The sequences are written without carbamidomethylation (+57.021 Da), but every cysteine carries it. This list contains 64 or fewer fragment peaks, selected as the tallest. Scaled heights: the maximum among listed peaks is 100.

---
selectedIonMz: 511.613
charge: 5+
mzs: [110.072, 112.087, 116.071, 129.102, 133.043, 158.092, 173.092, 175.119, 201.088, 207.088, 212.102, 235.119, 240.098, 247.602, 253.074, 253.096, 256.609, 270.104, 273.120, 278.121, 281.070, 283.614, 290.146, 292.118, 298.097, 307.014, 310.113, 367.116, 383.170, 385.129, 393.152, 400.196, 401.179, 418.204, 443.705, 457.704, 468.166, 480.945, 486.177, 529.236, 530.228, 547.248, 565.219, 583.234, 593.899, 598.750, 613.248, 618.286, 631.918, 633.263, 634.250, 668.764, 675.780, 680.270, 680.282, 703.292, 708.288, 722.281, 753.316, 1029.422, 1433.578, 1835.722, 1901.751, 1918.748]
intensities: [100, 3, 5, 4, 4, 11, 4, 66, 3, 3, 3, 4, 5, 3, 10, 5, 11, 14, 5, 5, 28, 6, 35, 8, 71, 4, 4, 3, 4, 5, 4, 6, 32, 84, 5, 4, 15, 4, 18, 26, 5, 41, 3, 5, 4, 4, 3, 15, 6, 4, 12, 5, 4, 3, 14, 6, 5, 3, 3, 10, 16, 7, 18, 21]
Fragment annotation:
175.119,y1 +R
290.146,y2 +D
418.204,y3 +Q
547.248,y4 +E
618.286,y5 +A
298.097,b2 +CH
385.129,b3 +S
486.177,b4 +T
583.234,b5 +P
292.118,b5 2+
680.282,b6 +P
457.704,b8 2+ +PH
1029.422,b9 +D
1835.722,b17
158.092,y1-NH3
273.120,y2-NH3
400.196,y3-H2O
401.179,y3-NH3
529.236,y4-H2O
367.116,b3-H2O
468.166,b4-H2O
565.219,b5-H2O
1918.748,b18-H2O
133.043,a1
270.104,a2
173.092,internal-TA
201.088,internal-AE
235.119,internal-PH
310.113,internal-HN(+0.98)G
633.263,internal-PPHDAD
110.072,imm. H
112.087,imm. R-NH3
Top hit: CHSTPPPHDADSSHHN(+0.98)GTAEQDR
Estimated probability: 0.90
Alternative assignments: none close
PTMs: deamidation on N16
Explained intensity: 76%
Bond coverage: 13 of 22

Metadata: The study's record names Spodoptera frugiperda and Trichoplusia ni. Experimental condition: strain: Sf21; material: cells; extract: tryptic peptides, high pH reversed-phase prefractionated; method: MaxQuant Andromeda peak list, HCD FTMS. Protein cleavage by trypsin. Fragment peaks have been charge-reduced to 1+ wherever their charge could be determined.